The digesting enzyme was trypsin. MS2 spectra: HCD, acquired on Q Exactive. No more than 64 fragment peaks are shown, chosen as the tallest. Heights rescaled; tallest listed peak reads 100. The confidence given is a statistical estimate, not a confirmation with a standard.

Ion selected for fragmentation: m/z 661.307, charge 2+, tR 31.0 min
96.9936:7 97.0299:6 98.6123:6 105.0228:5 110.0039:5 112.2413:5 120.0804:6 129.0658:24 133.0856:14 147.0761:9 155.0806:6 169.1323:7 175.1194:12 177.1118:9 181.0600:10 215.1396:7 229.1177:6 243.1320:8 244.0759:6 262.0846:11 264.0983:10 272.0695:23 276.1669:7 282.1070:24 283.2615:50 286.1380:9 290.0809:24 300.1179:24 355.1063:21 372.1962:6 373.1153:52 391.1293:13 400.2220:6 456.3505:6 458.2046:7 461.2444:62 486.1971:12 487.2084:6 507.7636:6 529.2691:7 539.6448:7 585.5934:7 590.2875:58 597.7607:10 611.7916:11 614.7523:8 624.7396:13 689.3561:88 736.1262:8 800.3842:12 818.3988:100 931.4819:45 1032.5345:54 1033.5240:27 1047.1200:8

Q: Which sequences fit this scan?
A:
- EC[+57.0215]TLEVEGQTR (prob. 0.99)

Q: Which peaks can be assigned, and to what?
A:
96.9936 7 unassigned
97.0299 6 unassigned
98.6123 6 unassigned
105.0228 5 unassigned
110.0039 5 unassigned
112.2413 5 unassigned
120.0804 6 unassigned
129.0658 24 unassigned
133.0856 14 unassigned
147.0761 9 unassigned
155.0806 6 unassigned
169.1323 7 unassigned
175.1194 12 y(1)
177.1118 9 unassigned
181.0600 10 unassigned
215.1396 7 int(TL)
229.1177 6 int(EV)
243.1320 8 int(LE)
244.0759 6 unassigned
262.0846 11 a(2)
264.0983 10 unassigned
272.0695 23 b(2)-H2O
276.1669 7 y(2)
282.1070 24 unassigned
283.2615 50 unassigned
286.1380 9 int(VEG)
290.0809 24 b(2)
300.1179 24 unassigned
355.1063 21 unassigned
372.1962 6 unassigned
373.1153 52 b(3)-H2O
391.1293 13 b(3)
400.2220 6 unassigned
456.3505 6 unassigned
458.2046 7 unassigned
461.2444 62 y(4)
486.1971 12 b(4)-H2O
487.2084 6 unassigned
507.7636 6 y(9)-H2O++
529.2691 7 unassigned
539.6448 7 unassigned
585.5934 7 unassigned
590.2875 58 y(5)
597.7607 10 unassigned
611.7916 11 unassigned
614.7523 8 unassigned
624.7396 13 unassigned
689.3561 88 y(6)
736.1262 8 unassigned
800.3842 12 y(7)-H2O
818.3988 100 y(7)
931.4819 45 y(8)
1032.5345 54 y(9)
1033.5240 27 unassigned
1047.1200 8 unassigned

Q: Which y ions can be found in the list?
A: y1, y2, y4, y5, y6, y7, y8 and y9.

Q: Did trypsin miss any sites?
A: No site was missed.